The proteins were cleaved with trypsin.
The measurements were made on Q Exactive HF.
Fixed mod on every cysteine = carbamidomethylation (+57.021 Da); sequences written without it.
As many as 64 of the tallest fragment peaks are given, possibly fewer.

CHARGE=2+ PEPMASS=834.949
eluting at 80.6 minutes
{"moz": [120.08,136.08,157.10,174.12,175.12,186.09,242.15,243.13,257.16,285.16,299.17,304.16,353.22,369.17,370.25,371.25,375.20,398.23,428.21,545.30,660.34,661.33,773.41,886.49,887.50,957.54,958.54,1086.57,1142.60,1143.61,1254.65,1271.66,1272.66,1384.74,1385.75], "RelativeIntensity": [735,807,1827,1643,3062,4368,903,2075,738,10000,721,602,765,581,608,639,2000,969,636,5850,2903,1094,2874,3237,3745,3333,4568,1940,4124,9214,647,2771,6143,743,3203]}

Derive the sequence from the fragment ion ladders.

The neutral mass of the precursor (m/z 834.949, 2+) is 1667.883 Da.

Starting from water plus a proton (19.018), the y series reads from the C-terminus:
y1 175.12: +156.10 = R
y2 304.16: +129.04 = E
y3 375.20: +71.04 = A
y5 545.30: +170.10 = a gap (could be A + V, or G + L/I, in either order)
y6 660.34: +115.04 = D
y7 773.41: +113.07 = L/I
y8 886.49: +113.08 = L/I
y9 957.54: +71.05 = A
y10 1086.57: +129.03 = tentatively E
y11 1143.61: +57.04 = G
y12 1271.66: +128.05 = Q
y13 1384.74: +113.08 = L/I
Delta (MH+ - last y): 284.15 = a gap (could be Q + R, in either order)

For the b series, read from the N-terminus and start from a proton (1.007):
b 157.10: +156.09 = a gap (could be R, or G + V, in either order)
b 285.16: +128.06 = Q
b 398.23: +113.07 = L/I

Sequence with mass gaps: [156.09 Da]QLQG[129.03 Da]ALLD[170.10 Da]AER. Each L may be isoleucine.

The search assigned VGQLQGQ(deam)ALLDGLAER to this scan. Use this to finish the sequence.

VG weighs 156.090, for the gap of 156.09.
Q(deam) weighs 129.043, for the gap of 129.03.
GL weighs 170.106, for the gap of 170.10.
The whole peptide comes to 1667.884 Da, against 1667.883 measured.

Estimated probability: 95%
Identified fragments: b2 (157.10), y1 (175.12), internal GQ (186.09), internal QL (242.15), a3 (257.16), b3 (285.16), internal GQL (299.17), y2 (304.16), a4 (370.25), y3 (375.20), b4 (398.23), internal LQGQ(deam) (428.21), y5 (545.30), y6 (660.34), y7 (773.41), y8 (886.49), y9 (957.54), y10 (1086.57), y11 (1143.61), y12 (1271.66), y13 (1384.74)